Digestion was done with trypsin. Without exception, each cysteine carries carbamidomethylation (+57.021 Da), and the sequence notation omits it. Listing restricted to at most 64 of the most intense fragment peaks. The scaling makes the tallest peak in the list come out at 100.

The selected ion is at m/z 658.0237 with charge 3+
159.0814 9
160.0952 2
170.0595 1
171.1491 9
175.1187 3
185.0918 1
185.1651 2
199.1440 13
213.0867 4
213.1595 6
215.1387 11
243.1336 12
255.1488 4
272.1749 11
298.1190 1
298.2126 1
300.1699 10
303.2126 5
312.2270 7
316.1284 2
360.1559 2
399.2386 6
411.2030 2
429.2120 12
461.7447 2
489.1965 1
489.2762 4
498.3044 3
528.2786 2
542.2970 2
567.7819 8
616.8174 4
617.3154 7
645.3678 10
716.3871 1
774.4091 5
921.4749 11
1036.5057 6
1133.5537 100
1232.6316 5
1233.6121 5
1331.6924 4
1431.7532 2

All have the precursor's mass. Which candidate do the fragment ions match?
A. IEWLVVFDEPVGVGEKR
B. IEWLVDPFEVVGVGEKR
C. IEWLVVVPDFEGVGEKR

Answer: C
b and y ion matches: 10 for A, 8 for B and 14 for C.

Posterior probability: 99%
Fragment matches: 171.1491 = int. VV-CO | 175.1187 = y1 | 185.0918 = int. PD-CO | 185.1651 = int. LV-CO | 199.1440 = int. VV | 213.0867 = int. PD | 213.1595 = int. LV | 215.1387 = a2 | 243.1336 = b2 | 272.1749 = int. WL-CO | 298.1190 = int. EW-H2O | 298.2126 = int. VVV | 300.1699 = int. WL | 303.2126 = y2 | 312.2270 = int. LVV | 316.1284 = int. EW | 360.1559 = int. PDF | 399.2386 = int. WLV | 411.2030 = b3-H2O | 429.2120 = b3 | 489.1965 = int. PDFE | 489.2762 = y4 | 498.3044 = int. WLVV | 528.2786 = int. EWLV | 542.2970 = b4 | 616.8174 = y11 2+ | 645.3678 = y6 | 774.4091 = y7 | 921.4749 = y8 | 1036.5057 = y9 | 1133.5537 = y10 | 1232.6316 = y11 | 1331.6924 = y12